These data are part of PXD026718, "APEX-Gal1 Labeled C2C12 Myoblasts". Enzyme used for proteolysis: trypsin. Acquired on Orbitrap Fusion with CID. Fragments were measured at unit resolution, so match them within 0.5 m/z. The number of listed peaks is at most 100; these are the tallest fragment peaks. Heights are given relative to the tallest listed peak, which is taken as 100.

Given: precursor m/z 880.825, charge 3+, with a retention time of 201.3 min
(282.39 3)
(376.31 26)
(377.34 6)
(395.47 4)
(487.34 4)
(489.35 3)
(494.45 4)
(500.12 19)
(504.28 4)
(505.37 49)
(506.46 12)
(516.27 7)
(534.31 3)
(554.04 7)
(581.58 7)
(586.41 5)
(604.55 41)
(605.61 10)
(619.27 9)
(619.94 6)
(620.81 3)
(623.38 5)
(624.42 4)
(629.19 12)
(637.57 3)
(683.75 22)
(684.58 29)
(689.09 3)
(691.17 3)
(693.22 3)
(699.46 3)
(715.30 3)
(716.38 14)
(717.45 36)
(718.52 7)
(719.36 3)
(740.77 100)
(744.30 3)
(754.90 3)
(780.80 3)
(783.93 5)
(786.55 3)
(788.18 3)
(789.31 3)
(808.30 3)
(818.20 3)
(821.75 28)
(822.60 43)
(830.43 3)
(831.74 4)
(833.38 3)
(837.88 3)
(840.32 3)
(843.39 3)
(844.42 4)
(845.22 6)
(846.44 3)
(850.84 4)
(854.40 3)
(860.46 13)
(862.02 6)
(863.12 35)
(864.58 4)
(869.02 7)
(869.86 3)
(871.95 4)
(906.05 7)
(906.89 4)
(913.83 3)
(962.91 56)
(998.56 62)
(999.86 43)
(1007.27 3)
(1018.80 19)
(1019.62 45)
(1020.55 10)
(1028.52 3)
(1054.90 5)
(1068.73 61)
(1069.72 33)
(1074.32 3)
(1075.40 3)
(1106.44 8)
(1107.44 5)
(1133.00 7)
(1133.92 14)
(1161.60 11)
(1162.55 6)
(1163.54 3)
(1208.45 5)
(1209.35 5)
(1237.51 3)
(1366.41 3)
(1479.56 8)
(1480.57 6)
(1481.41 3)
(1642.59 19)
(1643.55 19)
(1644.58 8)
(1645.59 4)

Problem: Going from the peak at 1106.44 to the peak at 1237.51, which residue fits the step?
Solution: Measured gap 131.07 versus residue mass 131.04: a match to methionine (M).

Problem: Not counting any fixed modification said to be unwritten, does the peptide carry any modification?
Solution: Yes. Present: a TMT 6/10/11-plex tag on the N-terminus and a TMT 6/10/11-plex tag on K19.

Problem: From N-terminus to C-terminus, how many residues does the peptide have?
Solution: Its length is 19 residues.

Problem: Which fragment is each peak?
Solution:
376.31 y1 +K[TMT6plex]
505.37 y2 +E
604.55 y3 +V
717.45 y4 +L
830.43 y5 +L
998.56 y7 +PA
500.12 y7²⁺
1161.60 y8 +Y
1106.44 b8
1237.51 b9 +M
619.27 b9²⁺
683.75 b10²⁺ +E
740.77 b11²⁺ +L
1642.59 b12 +Y
821.75 b12²⁺
906.05 b14²⁺ +PA
962.91 b15²⁺ +L
1018.80 b16²⁺ +L
1068.73 b17²⁺ +V
487.34 y2-H2O
586.41 y3-H2O
699.46 y4-H2O
629.19 y9-H2O²⁺
377.34 y1 M+1
506.46 y2 M+1
605.61 y3 M+1
718.52 y4 M+1
1107.44 b8 M+1
1162.55 y8 M+1
1643.55 b12 M+1

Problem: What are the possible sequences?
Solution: [TMT6plex]-ALYSDIDVMELYPALLVEK[TMT6plex] 99%

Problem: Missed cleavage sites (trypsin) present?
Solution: It has none.

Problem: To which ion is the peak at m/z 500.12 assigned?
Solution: m/z 500.12: y7²⁺, the last 7 residues (PALLVEK), charge 2+.

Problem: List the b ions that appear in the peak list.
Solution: b8, b9, b10, b11, b12, b14, b15, b16 and b17.

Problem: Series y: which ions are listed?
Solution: y1, y2, y3, y4, y5, y7 and y8.